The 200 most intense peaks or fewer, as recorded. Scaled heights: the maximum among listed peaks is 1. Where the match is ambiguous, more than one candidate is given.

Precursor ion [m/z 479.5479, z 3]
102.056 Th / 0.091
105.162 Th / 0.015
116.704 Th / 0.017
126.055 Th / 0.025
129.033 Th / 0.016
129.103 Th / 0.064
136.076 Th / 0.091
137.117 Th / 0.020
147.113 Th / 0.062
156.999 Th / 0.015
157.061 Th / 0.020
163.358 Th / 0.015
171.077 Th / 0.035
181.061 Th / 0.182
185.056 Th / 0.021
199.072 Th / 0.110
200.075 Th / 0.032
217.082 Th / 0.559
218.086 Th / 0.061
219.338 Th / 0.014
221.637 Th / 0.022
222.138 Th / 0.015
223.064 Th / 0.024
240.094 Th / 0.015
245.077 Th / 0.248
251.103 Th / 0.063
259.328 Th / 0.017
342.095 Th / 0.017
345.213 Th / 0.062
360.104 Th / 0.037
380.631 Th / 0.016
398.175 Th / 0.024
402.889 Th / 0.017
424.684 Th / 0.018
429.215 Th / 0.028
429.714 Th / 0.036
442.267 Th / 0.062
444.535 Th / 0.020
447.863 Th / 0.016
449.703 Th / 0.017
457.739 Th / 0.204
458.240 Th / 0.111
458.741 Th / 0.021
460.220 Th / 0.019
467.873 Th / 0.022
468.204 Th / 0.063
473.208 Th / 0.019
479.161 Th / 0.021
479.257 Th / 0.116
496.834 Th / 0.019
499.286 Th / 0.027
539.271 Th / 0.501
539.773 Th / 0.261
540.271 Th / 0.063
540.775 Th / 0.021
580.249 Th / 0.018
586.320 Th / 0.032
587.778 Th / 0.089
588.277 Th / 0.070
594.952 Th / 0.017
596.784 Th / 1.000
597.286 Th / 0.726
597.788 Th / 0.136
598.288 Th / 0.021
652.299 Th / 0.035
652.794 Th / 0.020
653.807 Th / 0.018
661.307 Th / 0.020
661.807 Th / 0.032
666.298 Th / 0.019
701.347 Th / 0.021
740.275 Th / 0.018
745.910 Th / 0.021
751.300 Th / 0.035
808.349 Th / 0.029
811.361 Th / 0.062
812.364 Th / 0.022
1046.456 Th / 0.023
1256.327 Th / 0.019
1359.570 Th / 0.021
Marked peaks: [(147.113, "y1"), (345.213, "y3"), (442.267, "y4"), (221.637, "y4^2"), (499.286, "y5"), (586.320, "y6"), (701.347, "y7"), (457.739, "y9^2"), (539.271, "y10^2"), (596.784, "y11^2"), (661.307, "y12^2"), (245.077, "b2"), (360.104, "b3"), (129.103, "y1-H2O"), (587.778, "y11-H2O^2"), (652.299, "y12-H2O^2"), (342.095, "b3-H2O"), (217.082, "a2"), (102.056, "immonium E"), (136.076, "immonium Y"), (218.086, "a2 isotope"), (458.240, "y9^2 isotope"), (458.741, "y9^2 2nd isotope"), (539.773, "y10^2 isotope"), (540.271, "y10^2 2nd isotope"), (540.775, "y10^2 3rd isotope"), (588.277, "y11-H2O^2 isotope"), (597.286, "y11^2 isotope"), (597.788, "y11^2 2nd isotope"), (598.288, "y11^2 3rd isotope"), (652.794, "y12-H2O^2 isotope"), (661.807, "y12^2 isotope")]
Likeliest peptide: DEDYGRDSGPPTK
P(correct): 0.99
PTMs: none; Molecular formula: C59H89N17O25; Error: +0.2 ppm; Measured neutral mass: 1435.622 Da

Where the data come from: The sample is from Homo sapiens. The technique used to fragment the peptides was HCD.